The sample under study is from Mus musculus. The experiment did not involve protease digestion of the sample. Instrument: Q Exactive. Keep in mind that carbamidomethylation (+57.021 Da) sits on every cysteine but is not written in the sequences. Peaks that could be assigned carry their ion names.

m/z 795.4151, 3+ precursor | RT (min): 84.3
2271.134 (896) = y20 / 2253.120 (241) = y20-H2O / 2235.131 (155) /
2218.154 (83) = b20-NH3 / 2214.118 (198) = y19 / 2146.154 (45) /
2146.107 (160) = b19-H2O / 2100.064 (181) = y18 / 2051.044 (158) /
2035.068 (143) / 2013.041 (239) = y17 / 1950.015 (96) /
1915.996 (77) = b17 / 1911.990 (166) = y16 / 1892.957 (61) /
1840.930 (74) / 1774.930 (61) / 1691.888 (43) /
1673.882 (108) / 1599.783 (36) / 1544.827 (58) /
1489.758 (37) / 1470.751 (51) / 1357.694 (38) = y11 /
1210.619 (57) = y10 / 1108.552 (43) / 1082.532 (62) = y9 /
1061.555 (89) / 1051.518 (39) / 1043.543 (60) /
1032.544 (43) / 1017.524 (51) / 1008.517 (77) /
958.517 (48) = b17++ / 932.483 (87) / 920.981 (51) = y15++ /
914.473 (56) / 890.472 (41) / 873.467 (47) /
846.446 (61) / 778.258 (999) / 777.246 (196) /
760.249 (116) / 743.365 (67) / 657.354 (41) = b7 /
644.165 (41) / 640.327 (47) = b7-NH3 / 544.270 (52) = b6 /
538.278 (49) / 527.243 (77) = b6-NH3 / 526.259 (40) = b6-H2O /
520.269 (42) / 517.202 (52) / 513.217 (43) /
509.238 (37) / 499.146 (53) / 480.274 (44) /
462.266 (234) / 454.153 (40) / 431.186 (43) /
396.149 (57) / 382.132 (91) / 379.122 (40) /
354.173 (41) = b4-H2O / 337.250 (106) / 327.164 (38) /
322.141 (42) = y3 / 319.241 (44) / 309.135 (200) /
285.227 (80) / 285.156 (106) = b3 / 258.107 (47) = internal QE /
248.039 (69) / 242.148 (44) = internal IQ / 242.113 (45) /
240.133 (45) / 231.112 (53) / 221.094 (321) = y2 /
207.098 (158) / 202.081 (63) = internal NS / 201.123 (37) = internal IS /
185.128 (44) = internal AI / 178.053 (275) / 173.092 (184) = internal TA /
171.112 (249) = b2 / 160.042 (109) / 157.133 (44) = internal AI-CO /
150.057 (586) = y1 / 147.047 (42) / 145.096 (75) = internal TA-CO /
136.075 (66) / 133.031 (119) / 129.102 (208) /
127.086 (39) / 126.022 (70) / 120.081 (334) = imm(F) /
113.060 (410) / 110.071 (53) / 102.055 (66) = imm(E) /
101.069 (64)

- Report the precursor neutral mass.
  Taking the proton mass 1.00728 off the m/z and then multiplying by 3 gives 2383.223 Da.

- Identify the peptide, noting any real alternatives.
  IGNSTAIQELFKRISEQFTAM, firm